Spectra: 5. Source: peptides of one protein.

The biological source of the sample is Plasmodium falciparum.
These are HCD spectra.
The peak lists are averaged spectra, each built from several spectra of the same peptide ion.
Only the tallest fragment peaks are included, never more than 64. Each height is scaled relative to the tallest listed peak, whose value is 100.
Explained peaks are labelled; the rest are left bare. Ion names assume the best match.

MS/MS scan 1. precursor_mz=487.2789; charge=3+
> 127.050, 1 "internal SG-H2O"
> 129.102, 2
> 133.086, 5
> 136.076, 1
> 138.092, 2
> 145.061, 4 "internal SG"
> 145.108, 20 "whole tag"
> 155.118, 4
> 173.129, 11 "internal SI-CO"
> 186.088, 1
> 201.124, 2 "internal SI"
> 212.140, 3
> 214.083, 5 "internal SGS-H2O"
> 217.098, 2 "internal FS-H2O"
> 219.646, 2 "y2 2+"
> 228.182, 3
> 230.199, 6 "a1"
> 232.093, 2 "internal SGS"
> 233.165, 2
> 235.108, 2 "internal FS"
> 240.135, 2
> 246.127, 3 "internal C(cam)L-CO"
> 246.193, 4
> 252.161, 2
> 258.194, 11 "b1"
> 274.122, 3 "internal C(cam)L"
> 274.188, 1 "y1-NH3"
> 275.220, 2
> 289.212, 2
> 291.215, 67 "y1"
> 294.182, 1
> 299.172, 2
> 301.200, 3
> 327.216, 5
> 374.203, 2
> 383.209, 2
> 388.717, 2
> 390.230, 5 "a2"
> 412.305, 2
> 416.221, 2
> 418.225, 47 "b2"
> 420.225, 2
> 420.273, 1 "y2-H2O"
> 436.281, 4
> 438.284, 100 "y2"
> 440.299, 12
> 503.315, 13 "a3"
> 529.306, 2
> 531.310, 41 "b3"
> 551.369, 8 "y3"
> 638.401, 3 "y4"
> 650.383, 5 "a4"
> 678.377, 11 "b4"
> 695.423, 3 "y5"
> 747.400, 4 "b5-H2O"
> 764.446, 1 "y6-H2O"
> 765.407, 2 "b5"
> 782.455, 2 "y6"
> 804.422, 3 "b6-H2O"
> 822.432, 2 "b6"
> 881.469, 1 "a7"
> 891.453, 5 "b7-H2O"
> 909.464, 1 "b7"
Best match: (itraq4)-IC(cam)LFSGSIFK(itraq4) (99%)

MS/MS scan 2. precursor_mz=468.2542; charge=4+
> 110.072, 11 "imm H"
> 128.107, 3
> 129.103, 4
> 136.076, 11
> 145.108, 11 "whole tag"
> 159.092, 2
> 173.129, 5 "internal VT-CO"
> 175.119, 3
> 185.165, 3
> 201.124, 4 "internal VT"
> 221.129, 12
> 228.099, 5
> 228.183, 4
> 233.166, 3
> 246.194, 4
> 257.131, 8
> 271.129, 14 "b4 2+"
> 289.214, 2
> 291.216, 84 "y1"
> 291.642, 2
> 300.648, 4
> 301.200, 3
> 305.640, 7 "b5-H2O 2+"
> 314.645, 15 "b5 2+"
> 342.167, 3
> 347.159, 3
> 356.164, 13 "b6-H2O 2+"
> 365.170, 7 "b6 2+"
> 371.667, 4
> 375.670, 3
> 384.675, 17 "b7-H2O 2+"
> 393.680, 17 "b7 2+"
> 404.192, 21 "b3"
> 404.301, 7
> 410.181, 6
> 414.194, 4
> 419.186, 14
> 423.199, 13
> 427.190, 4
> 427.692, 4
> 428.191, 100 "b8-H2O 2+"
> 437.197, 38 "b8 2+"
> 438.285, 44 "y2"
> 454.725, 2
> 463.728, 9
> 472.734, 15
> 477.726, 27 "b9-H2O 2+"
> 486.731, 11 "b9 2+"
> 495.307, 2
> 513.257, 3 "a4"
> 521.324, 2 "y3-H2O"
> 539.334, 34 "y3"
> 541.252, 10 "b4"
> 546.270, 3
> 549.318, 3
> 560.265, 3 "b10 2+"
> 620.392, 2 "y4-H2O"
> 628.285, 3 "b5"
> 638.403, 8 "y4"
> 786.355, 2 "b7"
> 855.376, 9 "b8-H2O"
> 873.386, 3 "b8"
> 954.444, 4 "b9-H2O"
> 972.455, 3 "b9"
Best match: (itraq4)-GSDHSTGSVFIVTFK(itraq4) (99%)

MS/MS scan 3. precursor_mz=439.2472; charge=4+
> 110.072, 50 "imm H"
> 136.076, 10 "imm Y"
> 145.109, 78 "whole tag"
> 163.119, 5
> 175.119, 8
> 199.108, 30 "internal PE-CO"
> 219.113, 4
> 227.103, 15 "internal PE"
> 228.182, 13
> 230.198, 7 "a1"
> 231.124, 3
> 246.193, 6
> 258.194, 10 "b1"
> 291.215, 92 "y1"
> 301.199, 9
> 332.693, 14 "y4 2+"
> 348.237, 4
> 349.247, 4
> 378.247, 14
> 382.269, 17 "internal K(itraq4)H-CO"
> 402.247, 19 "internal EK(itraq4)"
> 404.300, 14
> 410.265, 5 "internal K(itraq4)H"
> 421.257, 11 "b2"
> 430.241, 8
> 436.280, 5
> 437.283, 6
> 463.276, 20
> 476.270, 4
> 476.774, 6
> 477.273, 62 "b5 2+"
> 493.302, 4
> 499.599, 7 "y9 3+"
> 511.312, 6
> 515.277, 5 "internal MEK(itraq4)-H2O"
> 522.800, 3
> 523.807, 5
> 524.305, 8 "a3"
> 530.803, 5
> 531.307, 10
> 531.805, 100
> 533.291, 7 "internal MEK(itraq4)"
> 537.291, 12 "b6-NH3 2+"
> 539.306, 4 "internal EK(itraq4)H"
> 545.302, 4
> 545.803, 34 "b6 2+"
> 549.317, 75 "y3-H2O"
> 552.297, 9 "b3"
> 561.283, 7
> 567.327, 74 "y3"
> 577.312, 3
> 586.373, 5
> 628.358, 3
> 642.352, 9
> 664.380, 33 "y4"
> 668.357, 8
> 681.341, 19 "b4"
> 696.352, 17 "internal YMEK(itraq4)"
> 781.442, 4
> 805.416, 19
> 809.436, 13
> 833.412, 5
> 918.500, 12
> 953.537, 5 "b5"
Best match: (itraq4)-IYMEK(itraq4)HPEFK(itraq4) (99%)

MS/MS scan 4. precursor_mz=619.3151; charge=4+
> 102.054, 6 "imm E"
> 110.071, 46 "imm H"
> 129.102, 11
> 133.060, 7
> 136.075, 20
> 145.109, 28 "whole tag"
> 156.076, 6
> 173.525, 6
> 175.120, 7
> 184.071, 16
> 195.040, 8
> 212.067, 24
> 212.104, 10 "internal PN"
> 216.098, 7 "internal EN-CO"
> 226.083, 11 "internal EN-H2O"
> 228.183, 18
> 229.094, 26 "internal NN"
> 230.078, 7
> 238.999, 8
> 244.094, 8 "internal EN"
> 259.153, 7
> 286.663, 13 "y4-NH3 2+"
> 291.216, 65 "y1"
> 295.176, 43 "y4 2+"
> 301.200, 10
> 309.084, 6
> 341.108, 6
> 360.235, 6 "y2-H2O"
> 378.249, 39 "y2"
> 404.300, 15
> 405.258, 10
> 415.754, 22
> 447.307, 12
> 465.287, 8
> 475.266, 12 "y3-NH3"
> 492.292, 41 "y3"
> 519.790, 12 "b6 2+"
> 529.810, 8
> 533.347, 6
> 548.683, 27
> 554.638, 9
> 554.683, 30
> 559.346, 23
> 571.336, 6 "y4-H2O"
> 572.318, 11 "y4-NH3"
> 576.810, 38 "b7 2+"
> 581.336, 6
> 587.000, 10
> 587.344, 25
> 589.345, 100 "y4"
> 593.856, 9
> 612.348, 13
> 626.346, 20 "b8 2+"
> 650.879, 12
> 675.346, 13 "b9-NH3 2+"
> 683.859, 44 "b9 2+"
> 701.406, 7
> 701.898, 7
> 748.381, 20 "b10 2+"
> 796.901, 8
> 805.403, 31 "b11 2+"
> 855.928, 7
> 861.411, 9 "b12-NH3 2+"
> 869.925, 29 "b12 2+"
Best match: (itraq4)-HNQK(itraq4)QNNVDENEFPNSK(itraq4) (99%)

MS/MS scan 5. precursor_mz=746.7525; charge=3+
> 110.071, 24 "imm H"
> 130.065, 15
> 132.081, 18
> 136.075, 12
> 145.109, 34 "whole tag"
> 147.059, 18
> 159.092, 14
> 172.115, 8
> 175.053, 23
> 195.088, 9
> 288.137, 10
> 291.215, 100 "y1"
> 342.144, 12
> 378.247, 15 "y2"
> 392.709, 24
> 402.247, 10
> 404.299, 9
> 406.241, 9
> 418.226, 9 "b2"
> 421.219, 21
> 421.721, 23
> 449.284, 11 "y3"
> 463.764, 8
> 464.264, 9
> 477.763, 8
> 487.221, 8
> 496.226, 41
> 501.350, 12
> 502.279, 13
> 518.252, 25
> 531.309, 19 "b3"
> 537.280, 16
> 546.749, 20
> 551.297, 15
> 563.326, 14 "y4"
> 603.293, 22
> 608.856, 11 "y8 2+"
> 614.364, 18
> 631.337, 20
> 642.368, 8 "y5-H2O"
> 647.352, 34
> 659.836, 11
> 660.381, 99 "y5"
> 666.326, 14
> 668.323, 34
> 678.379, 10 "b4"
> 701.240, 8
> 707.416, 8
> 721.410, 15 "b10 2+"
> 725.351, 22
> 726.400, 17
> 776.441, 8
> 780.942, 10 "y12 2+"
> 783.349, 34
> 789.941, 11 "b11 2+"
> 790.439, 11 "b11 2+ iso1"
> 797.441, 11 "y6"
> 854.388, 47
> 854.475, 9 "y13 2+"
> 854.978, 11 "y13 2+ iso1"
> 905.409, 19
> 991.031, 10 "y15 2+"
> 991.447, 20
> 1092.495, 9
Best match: (itraq4)-IC(cam)LFSGSIFK(itraq4)HPNASK(itraq4) (99%)

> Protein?
DNA/RNA-binding protein ALBA4 (ALBA4, A0A5K1K8Y8).

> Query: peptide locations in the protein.
HNQKQNNVDENEFPNSK (7-23), IYMEKHPEFK (100-109), GSDHSTGSVFIVTFK (226-240), ICLFSGSIFK (307-316), ICLFSGSIFKHPNASK (307-322).

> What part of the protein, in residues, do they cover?
The peptides include 58 of the 372 residues of the protein (16%).